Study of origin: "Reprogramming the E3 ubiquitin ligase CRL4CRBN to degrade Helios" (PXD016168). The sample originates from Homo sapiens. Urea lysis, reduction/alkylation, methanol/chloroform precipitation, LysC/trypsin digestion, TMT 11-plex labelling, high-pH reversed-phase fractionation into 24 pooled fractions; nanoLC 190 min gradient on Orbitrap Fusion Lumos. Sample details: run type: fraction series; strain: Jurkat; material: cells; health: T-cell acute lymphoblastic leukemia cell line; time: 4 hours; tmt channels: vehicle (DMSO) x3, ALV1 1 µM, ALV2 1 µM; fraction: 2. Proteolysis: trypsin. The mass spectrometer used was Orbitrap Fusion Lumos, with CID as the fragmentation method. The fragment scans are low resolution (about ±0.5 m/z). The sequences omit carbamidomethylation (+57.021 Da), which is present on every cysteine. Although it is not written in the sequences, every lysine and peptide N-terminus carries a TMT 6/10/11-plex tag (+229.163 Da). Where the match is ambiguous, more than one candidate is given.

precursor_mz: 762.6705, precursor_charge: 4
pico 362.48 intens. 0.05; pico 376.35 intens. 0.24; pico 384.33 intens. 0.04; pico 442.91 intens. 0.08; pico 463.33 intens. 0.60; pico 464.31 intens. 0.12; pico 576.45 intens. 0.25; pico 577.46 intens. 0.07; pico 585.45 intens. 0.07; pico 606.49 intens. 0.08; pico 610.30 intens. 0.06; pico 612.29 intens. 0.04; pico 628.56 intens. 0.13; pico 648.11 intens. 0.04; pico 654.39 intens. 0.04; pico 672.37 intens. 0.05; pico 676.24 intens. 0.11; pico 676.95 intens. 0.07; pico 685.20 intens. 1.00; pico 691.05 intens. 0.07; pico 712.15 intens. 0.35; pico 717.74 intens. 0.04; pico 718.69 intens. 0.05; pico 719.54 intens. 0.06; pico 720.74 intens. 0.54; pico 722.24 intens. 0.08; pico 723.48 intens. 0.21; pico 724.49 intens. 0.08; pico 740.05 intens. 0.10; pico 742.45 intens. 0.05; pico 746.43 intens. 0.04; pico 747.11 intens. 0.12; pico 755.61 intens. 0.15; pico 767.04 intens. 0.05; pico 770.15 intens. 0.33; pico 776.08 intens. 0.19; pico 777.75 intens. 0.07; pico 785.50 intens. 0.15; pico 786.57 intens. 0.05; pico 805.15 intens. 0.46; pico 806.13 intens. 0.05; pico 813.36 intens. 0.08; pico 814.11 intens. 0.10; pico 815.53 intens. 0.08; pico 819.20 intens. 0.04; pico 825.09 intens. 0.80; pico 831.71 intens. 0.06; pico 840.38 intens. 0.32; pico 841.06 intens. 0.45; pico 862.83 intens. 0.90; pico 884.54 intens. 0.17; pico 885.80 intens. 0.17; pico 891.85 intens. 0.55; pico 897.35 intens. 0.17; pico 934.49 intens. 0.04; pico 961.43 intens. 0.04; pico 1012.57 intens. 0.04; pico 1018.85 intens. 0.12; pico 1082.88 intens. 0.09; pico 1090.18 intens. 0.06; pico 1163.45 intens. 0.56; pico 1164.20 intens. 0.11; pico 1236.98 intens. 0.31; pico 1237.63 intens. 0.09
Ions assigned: 376.35 y1 +K, 463.33 y2 +S, 576.45 y3 +L, 723.48 y4 +F, 712.15 y10++, 755.61 y11++ +S, 805.15 y12++ +V, 840.38 y13++ +A, 897.35 y14++ +L, 1018.85 y16++ +DQ, 1082.88 y17++ +Q, 722.24 y17+++, 585.45 b3 +QNI, 672.37 b4 +S, 785.50 b5 +L, 884.54 b6 +V, 1012.57 b7 +Q, 628.56 b9++ +DQ, 720.74 b11++ +LA, 770.15 b12++ +V, 813.36 b13++ +S, 1163.45 b19++, 1236.98 b20++ +F, 746.43 y11-H2O++, 654.39 b4-H2O, 1237.63 b9-H2O, 464.31 y2 13C, 577.46 y3 13C, 724.49 y4 13C, 786.57 b5 13C
Candidates:
- QNISLVQDQLAVSAQEHSFFLSK	very high, 99%
Elemental formula: C131[13C]8H221N33[15N]2O41
Precursor error: +1.2 ppm
Cleavages seen: 14 of 22
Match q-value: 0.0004
Residues whose order the peaks leave open: Q1-I3, D8-Q9, A14-F19